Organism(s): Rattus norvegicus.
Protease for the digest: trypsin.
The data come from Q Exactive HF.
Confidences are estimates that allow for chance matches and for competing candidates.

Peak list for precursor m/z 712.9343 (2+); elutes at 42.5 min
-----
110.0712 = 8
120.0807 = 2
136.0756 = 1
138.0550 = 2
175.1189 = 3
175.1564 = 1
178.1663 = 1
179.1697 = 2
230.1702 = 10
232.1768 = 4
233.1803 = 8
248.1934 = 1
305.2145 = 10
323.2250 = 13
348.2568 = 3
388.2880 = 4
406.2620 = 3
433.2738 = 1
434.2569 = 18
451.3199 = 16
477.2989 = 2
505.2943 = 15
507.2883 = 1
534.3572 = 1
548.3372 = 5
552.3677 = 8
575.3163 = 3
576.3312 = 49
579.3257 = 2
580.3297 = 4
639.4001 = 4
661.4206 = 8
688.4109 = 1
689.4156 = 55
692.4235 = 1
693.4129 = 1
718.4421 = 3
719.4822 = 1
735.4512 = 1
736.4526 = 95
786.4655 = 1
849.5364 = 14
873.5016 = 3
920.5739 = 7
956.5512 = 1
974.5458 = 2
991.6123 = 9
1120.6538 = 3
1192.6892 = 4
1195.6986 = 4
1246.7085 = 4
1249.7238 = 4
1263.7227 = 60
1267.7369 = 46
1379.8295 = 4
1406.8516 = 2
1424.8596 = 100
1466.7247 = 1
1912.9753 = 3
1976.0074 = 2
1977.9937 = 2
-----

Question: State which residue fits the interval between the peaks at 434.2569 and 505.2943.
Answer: The gap comes to 71.0374. The residue that fits is alanine (A), residue mass 71.0371.

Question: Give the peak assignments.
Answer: {"451.32": "y1", "552.37": "y2", "639.40": "y3", "736.45": "y4", "849.54": "y5", "920.57": "y6", "991.61": "y7", "434.26": "b1", "505.29": "b2", "576.33": "b3", "689.42": "b4", "786.47": "b5", "873.50": "b6", "974.55": "b7", "534.36": "y2-H2O", "718.44": "y4-H2O", "406.26": "a1", "477.30": "a2", "548.34": "a3", "661.42": "a4", "1424.86": "p", "305.21": "tag ion"}

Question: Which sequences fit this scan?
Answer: (+304.21)-EAALPSTK(+304.21) [secure]

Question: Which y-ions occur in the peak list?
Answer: y1, y2, y3, y4, y5, y6 and y7.

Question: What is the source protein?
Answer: Pre-mRNA 3'-end-processing factor FIP1 (Fip1l1, Q5U317), residues 223 to 230.